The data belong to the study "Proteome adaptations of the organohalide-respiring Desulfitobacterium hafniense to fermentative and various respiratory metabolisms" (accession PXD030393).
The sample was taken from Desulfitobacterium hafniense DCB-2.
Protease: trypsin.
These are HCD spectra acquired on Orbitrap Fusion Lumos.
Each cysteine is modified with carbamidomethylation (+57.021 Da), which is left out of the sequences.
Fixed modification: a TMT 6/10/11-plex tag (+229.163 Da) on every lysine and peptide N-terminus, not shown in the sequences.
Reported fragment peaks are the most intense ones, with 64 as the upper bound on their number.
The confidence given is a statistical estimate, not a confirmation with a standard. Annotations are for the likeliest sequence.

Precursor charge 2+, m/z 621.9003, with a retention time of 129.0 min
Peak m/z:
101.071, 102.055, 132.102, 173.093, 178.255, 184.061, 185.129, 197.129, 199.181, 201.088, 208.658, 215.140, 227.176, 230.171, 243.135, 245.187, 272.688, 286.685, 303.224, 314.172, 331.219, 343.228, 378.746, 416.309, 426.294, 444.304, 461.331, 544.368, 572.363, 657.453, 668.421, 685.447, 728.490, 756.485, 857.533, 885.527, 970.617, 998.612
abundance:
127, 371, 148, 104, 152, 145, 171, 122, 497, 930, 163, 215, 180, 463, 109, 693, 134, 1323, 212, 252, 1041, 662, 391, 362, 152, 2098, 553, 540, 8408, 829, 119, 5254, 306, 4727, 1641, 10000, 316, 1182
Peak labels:
ion	m/z
b6	885.53
b3	572.36
b4	685.45
b5	756.49
b2	444.30
a6	857.53
b7	998.61
b1	331.22
int(AE)	201.09
a4	657.45
y2	245.19
a3	544.37
intact tag	230.17
E immonium	102.06
a2	416.31
a7	970.62
a5	728.49
int(IAE)	314.17
int(EL-CO)	215.14
a1	303.22
y2-H2O	227.18
int(IA)	185.13
b2-H2O	426.29
y1	132.10
Q immonium	101.07
b4-NH3	668.42
int(EL)	243.14
int(AE-CO)	173.09
Rank 1: TIQIAELLL (confidence 0.99)
Mods: only the fixed ones; Calculated monoisotopic mass: 1241.7798 Da; Precursor mass error: +5.0 ppm; Protein's organism: Desulfitobacterium hafniense; Measured neutral mass: 1241.786 Da; Peptide ends: one end was not made by the enzyme